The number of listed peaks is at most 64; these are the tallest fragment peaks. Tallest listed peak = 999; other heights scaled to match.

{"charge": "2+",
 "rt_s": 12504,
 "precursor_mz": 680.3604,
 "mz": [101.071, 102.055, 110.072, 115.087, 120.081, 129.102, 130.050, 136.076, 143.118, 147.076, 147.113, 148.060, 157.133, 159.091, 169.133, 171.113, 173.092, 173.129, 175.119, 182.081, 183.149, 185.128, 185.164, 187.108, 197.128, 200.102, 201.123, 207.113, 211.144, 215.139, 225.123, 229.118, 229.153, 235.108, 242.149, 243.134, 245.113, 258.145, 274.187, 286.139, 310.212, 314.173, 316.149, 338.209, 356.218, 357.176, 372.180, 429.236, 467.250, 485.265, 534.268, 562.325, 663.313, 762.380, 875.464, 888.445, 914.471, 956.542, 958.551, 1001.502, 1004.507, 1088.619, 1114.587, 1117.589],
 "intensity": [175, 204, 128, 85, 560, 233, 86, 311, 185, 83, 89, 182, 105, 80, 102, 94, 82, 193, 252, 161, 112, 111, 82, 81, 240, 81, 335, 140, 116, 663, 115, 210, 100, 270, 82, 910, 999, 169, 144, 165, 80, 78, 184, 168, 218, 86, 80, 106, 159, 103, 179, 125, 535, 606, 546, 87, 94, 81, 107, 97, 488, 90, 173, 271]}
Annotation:
- y1 +R, 175.119
- y2 +V, 274.187
- y4 +ME, 534.268
- y5 +E, 663.313
- y6 +V, 762.380
- y7 +L, 875.464
- y8 +E, 1004.507
- y9 +I, 1117.589
- b2 +EI, 243.134
- b3 +I, 356.218
- b4 +E, 485.265
- b2-H2O, 225.123
- b3-H2O, 338.209
- b4-H2O, 467.250
- a1, 102.055
- a2, 215.139
- int(VE-CO), 201.123
- int(VE), 229.118
Putative peptide: EIIELVEMEVR (secure)
PTMs: none
Theoretical neutral mass: 1358.7116 Da
Error: -3.9 ppm
Observed mass: 1358.706 Da
Peptide ends: one end was not made by the enzyme

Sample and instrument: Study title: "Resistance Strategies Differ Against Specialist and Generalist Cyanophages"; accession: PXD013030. Conditions of this sample: organism: Synechococcus; treatment: cyanophage infection. Digested with trypsin. Precursors were fragmented using HCD; instrument: Q Exactive.